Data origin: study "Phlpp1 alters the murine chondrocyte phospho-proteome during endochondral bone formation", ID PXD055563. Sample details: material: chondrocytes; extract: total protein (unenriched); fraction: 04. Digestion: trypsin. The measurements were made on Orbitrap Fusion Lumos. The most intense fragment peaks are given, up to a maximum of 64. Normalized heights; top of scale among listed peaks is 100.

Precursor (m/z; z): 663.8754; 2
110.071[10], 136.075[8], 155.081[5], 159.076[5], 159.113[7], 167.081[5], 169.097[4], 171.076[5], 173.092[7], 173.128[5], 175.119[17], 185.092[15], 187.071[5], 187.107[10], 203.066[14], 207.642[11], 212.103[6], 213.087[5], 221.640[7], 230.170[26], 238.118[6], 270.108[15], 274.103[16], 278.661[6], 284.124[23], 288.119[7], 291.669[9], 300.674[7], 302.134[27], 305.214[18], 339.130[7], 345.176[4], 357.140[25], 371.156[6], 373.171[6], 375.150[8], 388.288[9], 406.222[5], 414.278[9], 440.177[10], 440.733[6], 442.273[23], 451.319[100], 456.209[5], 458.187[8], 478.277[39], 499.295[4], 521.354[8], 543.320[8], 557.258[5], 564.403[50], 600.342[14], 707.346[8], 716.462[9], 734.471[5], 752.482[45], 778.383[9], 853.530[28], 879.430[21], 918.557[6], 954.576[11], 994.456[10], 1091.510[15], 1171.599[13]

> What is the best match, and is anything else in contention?
  VSDATTSTLK(+304.21): secure, 99%

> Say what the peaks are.
451.32 is y1 | 564.40 is y2 | 752.48 is y4 | 853.53 is y5 | 954.58 is y6 | 187.11 is b2 | 302.13 is b3 | 373.17 is b4 | 734.47 is y4-H2O | 169.10 is b2-H2O | 284.12 is b3-H2O | 456.21 is b5-H2O | 557.26 is b6-H2O | 159.11 is a2 | 345.18 is a4 | 270.11 is internal DAT-H2O | 274.10 is internal SDA | 288.12 is internal DAT | 375.15 is internal SDAT | 305.21 is tag ion

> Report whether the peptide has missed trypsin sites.
No, none.